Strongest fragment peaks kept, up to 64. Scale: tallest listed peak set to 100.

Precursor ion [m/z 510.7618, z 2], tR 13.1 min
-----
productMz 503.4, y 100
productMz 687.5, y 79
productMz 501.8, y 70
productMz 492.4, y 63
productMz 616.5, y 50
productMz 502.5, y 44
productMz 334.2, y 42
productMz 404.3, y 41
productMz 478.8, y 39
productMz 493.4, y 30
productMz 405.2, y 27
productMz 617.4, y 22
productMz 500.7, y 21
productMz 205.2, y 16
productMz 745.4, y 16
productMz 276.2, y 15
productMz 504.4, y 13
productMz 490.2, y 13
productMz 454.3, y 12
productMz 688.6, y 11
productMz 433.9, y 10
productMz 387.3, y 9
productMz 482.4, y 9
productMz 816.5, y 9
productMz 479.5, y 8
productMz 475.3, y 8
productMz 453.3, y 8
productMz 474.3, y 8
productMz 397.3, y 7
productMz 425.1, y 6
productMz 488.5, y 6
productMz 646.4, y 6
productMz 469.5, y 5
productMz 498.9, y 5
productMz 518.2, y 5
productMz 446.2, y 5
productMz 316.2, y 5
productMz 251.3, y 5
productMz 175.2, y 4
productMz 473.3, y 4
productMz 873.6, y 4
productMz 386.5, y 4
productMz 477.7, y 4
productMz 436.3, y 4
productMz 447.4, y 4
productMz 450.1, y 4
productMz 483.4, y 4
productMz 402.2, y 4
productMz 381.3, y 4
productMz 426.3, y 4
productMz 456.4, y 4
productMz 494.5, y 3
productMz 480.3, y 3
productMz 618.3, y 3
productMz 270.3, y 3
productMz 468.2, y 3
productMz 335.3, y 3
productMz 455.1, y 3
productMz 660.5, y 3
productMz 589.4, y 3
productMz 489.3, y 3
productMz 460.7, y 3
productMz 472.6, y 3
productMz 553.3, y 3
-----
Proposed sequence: M(ox)GEAIVQTR
Posterior probability: 99%
Modifications: oxidation on M1 | Chemical formula: C41H73N13O15S | Calculated mass: 1019.5070 Da | Mass error: +2.0 ppm | Cleavages seen: 8 of 8 | Measured neutral mass: 1019.509 Da
Fragment assignments: 175.2 (y1) | 205.2 (b2) | 276.2 (y2) | 316.2 (b3-H2O) | 334.2 (b3) | 387.3 (y3-NH3 or b4-H2O) | 404.3 (y3) | 405.2 (b4) | 501.8 (parent-H2O^2) | 503.4 (y4) | 504.4 (y4 M+1) | 589.4 (a6) | 616.5 (y5) | 617.4 (b6) | 618.3 (b6 M+1) | 687.5 (y6) | 688.6 (y6 M+1) | 745.4 (b7) | 816.5 (y7) | 873.6 (y8)

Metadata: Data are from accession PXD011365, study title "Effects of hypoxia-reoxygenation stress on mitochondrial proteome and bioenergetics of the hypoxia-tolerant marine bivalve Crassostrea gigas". The sample was taken from Magallana gigas. Conditions of this sample: material: gill mitochondria. The digestion used trypsin. Fragmentation method: CID. Fragment masses are of low resolution, good to about 0.5 m/z.